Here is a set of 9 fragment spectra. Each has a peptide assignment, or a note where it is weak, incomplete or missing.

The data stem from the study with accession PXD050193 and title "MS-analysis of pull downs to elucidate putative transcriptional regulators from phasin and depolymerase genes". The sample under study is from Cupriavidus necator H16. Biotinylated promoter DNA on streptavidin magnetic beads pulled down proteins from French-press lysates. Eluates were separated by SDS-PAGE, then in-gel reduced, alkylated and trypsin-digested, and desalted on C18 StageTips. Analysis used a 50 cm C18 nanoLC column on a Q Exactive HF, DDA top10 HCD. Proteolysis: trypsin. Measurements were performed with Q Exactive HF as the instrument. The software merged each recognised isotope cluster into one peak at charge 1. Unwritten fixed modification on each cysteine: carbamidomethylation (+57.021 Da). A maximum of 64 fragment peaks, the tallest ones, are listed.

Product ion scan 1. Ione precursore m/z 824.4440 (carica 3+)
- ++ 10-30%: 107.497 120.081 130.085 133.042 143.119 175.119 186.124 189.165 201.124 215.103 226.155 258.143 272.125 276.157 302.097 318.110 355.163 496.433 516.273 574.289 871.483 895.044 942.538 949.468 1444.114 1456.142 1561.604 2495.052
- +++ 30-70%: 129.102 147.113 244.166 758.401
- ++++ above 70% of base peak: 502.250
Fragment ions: 129.10 y1-H2O+; 244.17 y2+; 147.11 y1+; 758.40 y7+; 942.54 y9+; 186.12 b2+; 133.04 imm. C(cam); 871.48 y8+; 516.27 y5+; 226.16 b5-H2O++; 130.09 y1-NH3+
Matches:
#1 GKIIGIDLGTTNSCVAILEGNTPK, probable
Bonds covered: 7 of 23
Stretches of unproven order: G1-K2, I3-V15, L18-E19, G20-T22

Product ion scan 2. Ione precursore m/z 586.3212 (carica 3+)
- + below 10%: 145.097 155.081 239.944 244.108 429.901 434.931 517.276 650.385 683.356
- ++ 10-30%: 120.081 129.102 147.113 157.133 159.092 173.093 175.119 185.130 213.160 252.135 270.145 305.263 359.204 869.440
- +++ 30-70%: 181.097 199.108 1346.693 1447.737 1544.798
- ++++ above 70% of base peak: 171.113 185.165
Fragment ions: 185.17 a2+; 171.11 internal PT-CO; 1447.74 y12+; 199.11 internal PT; 181.10 internal PT-H2O; 1544.80 y13+; 1346.69 y11+; 270.15 internal PTA; 213.16 b2+; 252.14 internal PTA-H2O; 175.12 y1+; 120.08 imm. F; 359.20 y3+; 185.13 internal AL; 869.44 y7-NH3+; 173.09 internal TA; 159.09 imm. W; 157.13 internal AL-CO; 145.10 internal TA-CO; 683.36 y6-NH3+; 155.08 internal TA-H2O
Matches:
#1 LVPTALEFWQGRPSR, probable
Bonds covered: 5 of 14
Stretches of unproven order: L1-V2, A5-R12, P13-S14

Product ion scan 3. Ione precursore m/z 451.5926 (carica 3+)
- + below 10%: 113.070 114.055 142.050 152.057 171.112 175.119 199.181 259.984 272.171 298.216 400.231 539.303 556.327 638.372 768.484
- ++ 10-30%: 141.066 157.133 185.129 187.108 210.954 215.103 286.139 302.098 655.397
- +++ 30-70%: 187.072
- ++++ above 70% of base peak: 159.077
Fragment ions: 159.08 a2+; 187.07 b2+; 302.10 b3+; 187.11 internal DV-CO; 157.13 internal AL-CO; 286.14 internal ADV; 655.40 y6+; 215.10 internal DV; 185.13 internal AL; 539.30 y5-NH3+; 556.33 y5+; 171.11 internal VA; 638.37 y6-NH3+; 768.48 y7+; 175.12 y1+; 272.17 y2+
Matches:
#1 DADVALLVGARPR, confident
Bonds covered: 7 of 12
Stretches of unproven order: D1-A2, V4-L6, G9-R11

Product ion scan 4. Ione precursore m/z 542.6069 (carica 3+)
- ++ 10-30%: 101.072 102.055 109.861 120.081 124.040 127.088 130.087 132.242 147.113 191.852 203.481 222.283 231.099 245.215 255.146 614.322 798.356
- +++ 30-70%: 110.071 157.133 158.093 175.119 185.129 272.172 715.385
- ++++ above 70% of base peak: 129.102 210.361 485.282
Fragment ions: 485.28 y4+; 110.07 imm. H; 175.12 y1+; 272.17 y2+; 158.09 y1-NH3+; 614.32 y5+; 102.06 imm. E; 798.36 b9+; 255.15 y2-NH3+; 231.10 internal TE
Matches:
#1 GM(+15.99)AHITGGGLTENVPR, probable
Bonds covered: 5 of 15
Stretches of unproven order: G1-G9, L10-T11, N13-V14

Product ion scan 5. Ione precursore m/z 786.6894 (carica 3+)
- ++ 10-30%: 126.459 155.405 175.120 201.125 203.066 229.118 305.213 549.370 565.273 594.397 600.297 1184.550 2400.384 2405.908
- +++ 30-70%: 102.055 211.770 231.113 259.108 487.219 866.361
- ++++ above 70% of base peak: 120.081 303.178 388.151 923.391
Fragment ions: 120.08 imm. F; 303.18 y2+; 923.39 y8+; 388.15 b3+; 102.06 imm. E; 231.11 a2+; 259.11 b2+; 866.36 y7+; 487.22 b4+; 175.12 y1+; 565.27 y4+; 201.13 internal LS; 600.30 b5+; 229.12 internal EV
Matches:
#1 (-17.03)-QFEVLSTNGDTFLGGEDFDQR, probable
Bonds covered: 9 of 20
Stretches of unproven order: Q1-F2, S6-L13, G15-D17, F18-D19

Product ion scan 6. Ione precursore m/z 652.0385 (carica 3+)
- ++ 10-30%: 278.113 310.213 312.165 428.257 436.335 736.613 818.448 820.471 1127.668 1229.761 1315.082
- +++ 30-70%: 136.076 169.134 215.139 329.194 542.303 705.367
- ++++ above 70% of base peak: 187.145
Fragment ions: 187.15 a2+; 705.37 y6+; 136.08 imm. Y; 329.19 y3+; 215.14 b2+; 542.30 y5+; 312.17 y3-NH3+; 818.45 y7+; 278.11 internal YN; 1127.67 y10+; 310.21 internal LPV; 428.26 y4+
Matches:
#1 TIAEAVELPVLLYNVPGR, probable
Bonds covered: 7 of 17
Stretches of unproven order: T1-I2, A3-L8, P9-L11, P16-R18

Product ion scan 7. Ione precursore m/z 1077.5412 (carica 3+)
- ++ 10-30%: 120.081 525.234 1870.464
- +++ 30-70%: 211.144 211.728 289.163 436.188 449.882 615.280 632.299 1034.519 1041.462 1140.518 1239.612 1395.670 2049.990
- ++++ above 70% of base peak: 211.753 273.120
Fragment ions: 273.12 b3+; 289.16 y2+; 1140.52 y11+; 632.30 b6+; 211.14 internal LP; 1239.61 y12+; 436.19 b4+; 1041.46 y10+; 615.28 b6-NH3+; 1395.67 y14+
Matches:
#1 TGNYPVPPGASDLPGLEVAGVVVGGDLSHADNR, probable
Bonds covered: 8 of 32
Stretches of unproven order: T1-N3, P5-V6, P7-A19, G20-V21, G24-D31, N32-R33

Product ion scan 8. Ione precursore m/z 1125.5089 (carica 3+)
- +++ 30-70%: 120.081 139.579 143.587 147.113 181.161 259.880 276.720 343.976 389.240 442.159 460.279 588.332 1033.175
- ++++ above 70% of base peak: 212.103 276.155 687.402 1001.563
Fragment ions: 276.16 y2+; 212.10 internal PN; 687.40 y6+; 1001.56 y9+; 147.11 y1+; 389.24 y3+; 588.33 y5+; 120.08 imm. F; 460.28 y4+
Matches:
#1 GM(+15.99)STAVGDEGGFAPNFSSNEECLNTVVQAIEK, possible

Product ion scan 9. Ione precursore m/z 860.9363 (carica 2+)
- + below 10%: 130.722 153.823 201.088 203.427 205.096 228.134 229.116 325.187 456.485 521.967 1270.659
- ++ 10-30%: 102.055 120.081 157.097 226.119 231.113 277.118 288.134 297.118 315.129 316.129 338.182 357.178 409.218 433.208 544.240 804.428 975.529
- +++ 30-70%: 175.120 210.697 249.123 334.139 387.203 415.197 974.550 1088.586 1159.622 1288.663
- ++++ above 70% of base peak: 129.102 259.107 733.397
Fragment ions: 129.10 internal GV-CO; 733.40 y6+; 259.11 b2-H2O+; 249.12 a2+; 1088.59 y10+; 1288.66 y12+; 1159.62 y11+; 334.14 b3+; 175.12 y1+; 415.20 b4-H2O+; 974.55 y9+; 120.08 imm. F; 157.10 internal GV; 316.13 b3-H2O+; 226.12 internal PQ; 338.18 y2+; 804.43 y7+; 544.24 b5-H2O+; 409.22 y3+; 433.21 b4+; 102.06 a1+; 277.12 b2+; 315.13 internal EAN; 297.12 internal EAN-H2O; 357.18 internal GVEA; 325.19 internal PQV; 201.09 internal EA; 1270.66 y12-H2O+; 228.13 internal NI; 205.10 internal FG
Matches:
#1 EFGVEANIGAPQVAYR, confident
Bonds covered: 11 of 15
Stretches of unproven order: E1-F2, I8-G9, P11-V13